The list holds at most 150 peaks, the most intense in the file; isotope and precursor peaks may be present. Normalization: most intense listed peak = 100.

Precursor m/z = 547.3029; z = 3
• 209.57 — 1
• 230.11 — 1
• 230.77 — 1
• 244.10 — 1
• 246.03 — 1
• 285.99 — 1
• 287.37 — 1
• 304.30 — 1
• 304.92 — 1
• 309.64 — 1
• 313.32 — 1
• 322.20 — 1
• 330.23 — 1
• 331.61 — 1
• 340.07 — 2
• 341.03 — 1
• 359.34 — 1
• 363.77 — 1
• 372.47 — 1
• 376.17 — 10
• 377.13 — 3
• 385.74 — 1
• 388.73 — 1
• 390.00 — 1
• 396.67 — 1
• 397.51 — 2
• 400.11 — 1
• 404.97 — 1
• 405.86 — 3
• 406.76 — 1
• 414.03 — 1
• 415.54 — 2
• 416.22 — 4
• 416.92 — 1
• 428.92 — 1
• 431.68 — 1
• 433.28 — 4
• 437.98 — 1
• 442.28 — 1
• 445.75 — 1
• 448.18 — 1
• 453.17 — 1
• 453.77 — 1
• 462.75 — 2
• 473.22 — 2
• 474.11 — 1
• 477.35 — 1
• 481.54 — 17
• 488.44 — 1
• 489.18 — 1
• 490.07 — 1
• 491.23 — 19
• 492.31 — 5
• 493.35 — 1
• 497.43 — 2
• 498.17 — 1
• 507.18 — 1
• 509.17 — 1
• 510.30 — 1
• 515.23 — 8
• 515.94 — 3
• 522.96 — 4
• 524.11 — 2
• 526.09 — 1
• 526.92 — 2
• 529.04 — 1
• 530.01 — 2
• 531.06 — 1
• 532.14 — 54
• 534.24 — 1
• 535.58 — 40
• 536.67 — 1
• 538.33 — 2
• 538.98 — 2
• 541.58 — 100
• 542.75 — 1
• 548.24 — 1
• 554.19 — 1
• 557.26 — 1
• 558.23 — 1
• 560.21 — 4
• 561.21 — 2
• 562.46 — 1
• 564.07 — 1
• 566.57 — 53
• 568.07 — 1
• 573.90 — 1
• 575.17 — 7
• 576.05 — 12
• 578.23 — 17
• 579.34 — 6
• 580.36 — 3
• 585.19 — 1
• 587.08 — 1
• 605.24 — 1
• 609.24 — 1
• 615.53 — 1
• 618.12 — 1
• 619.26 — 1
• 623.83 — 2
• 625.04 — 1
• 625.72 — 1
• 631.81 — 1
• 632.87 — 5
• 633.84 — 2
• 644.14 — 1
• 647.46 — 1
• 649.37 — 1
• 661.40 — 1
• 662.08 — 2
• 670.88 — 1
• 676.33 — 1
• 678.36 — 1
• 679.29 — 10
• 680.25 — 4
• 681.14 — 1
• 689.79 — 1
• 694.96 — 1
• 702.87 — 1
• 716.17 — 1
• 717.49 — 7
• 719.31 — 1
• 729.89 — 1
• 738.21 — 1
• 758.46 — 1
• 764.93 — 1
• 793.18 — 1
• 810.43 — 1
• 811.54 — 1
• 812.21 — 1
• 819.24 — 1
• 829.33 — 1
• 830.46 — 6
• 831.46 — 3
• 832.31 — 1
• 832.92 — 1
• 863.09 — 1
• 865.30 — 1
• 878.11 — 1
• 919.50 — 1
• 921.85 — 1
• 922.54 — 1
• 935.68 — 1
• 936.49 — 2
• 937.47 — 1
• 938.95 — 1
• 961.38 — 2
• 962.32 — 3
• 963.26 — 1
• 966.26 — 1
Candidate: [+229.1629]-TESAVLMTSDK[+229.1629], 99%
Calculated mass: 1638.8904 Da
Share of listed intensity explained: 65%
Cleavages seen: 5 of 10
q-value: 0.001
Taxon: Homo sapiens
Precursor neutral mass: 1638.887 Da
Residues whose order the peaks leave open: T1-L6
Marked peaks:
340.07 → y4^2
376.17 → y1
377.13 → y1 13C
405.86 → y5^2
481.54 → b7^2
491.23 → y2
492.31 → y2 13C
532.14 → b8^2
538.33 → y8-18^2
541.58 → prec-18^3
560.21 → y3-18
561.21 → y3-18 13C
566.57 → b9-18^2
575.17 → b9^2
578.23 → y3
579.34 → y3 13C
632.87 → b10^2
679.29 → y4
680.25 → y4 13C
830.46 → b6
831.46 → b6 13C

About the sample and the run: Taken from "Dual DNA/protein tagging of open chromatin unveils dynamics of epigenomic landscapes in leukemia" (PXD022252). Species of origin: Homo sapiens. Enzyme used for proteolysis: trypsin. Instrument used: LTQ Orbitrap. Fragmentation used: CID. Expect fragment mass errors of up to 0.5 m/z.